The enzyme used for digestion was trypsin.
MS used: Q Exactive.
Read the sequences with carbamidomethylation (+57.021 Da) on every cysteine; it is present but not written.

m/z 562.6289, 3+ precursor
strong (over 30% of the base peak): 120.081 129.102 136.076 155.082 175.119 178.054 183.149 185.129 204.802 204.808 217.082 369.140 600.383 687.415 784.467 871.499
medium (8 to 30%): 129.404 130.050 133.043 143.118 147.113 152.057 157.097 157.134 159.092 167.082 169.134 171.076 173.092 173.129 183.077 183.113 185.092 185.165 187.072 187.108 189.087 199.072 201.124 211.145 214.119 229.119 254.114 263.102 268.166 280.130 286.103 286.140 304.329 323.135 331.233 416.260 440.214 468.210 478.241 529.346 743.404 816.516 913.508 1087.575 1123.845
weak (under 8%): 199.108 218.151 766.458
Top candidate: EAADVISESPSALQLR
Estimated confidence: confident
Calculated mass: 1684.8632 Da
Explained intensity: 34%
Measured neutral mass: 1684.865 Da
Order taken from the database: E1-A2, A3-I6, S7-E8, Q14-L15
Matched peaks: a_2+ 173.092; y_1+ 175.119; b_2-H2O+ 183.077; b_3-H2O+ 254.114; int ADV 286.140; b_4-H2O+ 369.140; y_3+ 416.260; b_5-H2O+ 468.210; y_4+ 529.346; y_5+ 600.383; y_6+ 687.415; y_14++ 743.404; y_7-H2O+ 766.458; y_7+ 784.467; y_8+ 871.499; y_10+ 1087.575